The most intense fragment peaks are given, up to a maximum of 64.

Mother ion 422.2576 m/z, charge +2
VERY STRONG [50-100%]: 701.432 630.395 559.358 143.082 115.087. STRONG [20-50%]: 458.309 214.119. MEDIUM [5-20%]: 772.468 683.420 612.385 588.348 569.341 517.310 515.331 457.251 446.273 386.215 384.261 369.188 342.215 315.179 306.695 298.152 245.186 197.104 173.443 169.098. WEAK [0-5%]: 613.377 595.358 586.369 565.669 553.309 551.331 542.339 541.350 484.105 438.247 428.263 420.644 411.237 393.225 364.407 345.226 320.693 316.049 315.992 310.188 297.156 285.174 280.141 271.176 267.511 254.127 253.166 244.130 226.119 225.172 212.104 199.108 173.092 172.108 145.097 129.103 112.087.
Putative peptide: AAAATGRLL
Chance of being right: 99%
Calculated mass: 842.4974 Da
Intensity explained: 77%
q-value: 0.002
Measured neutral mass: 842.501 Da
Residues the ladder does not order: G6-R7
Interpreted peaks: y2 (245.186) | y4 (458.309) | y5 (559.358) | y6 (630.395) | y7 (701.432) | y8 (772.468) | b2 (143.082) | b3 (214.119) | y3-NH3 (384.261) | y5-H2O (541.350) | y5-H2O++ (271.176) | y6-H2O (612.385) | y6-H2O++ (306.695) | y7-H2O (683.420) | y7-H2O++ (342.215) | a2 (115.087) | internal-AT-CO (145.097) | internal-AT (173.092) | internal-AAT-H2O (226.119) | internal-AAT (244.130) | internal-TGR (315.179) | internal-ATGR (386.215) | internal-TGRL (428.263) | imm(R-NH3) (112.087)

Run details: The sample under study is from Homo sapiens. The experiment did not involve protease digestion of the sample. Acquired on Orbitrap Fusion.